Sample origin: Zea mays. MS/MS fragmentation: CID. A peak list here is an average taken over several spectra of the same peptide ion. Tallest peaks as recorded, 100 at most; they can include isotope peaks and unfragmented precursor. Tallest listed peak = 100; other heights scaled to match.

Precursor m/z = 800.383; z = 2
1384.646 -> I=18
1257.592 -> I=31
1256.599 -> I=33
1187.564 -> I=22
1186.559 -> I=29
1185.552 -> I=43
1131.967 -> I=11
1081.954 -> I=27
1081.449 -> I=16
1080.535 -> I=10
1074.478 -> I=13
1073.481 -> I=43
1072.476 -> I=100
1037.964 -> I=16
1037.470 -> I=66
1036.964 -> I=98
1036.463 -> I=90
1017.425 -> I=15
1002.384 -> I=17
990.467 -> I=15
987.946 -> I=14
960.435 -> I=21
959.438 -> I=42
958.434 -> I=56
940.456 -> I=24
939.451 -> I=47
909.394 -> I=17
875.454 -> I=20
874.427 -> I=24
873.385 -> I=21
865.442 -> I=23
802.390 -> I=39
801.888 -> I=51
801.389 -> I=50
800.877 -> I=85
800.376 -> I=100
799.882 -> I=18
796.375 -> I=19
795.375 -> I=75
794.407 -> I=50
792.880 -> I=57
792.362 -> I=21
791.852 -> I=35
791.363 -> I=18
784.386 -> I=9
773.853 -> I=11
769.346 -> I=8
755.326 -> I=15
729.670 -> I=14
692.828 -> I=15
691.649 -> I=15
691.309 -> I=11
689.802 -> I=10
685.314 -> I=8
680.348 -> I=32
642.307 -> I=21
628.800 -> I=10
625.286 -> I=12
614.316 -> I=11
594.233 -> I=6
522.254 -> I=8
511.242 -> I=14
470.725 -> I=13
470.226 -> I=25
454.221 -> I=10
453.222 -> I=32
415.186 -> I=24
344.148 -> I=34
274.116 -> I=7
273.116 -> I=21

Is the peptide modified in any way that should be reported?
No, none to report.

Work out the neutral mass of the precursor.
The neutral mass is 1598.751 Da, from (m/z − 1.00728) × 2.

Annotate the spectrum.
273.116	b3
274.116	b3 isotope
344.148	b4
415.186	b5
453.222	y3
454.221	y3 isotope
511.242	b6-NH3
614.316	a7
625.286	b7-NH3
628.800	y10 2+
642.307	b7
680.348	y5
692.828	y12 2+
791.363	prec-H2O 2+
791.852	prec-NH3 2+
792.362	prec-NH3 2+ isotope
795.375	y6
796.375	y6 isotope
800.376	prec 2+
800.877	prec 2+ isotope
801.389	prec 2+ 2nd isotope
801.888	prec 2+ 3rd isotope
958.434	y7
959.438	y7 isotope
960.435	y7 2nd isotope
1072.476	y8
1073.481	y8 isotope
1074.478	y8 2nd isotope
1185.552	y9
1186.559	y9 isotope
1187.564	y9 2nd isotope
1256.599	y10
1257.592	y10 isotope
1384.646	y12

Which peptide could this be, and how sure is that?
SQGAALNYDQVFMR
Estimated confidence: confident, 99%
Runners-up: none

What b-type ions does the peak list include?
b3, b4, b5 and b7.

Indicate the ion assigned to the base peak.
m/z 1072.476 is identified as y8, representing the last 8 residues (NYDQVFMR), charge 1+.

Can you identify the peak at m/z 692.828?
Ion: y12 2+. m/z: 692.828. Corresponds to the last 12 residues (GAALNYDQVFMR), charge 2+.

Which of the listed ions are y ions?
y3, y5, y6, y7, y8, y9, y10 and y12.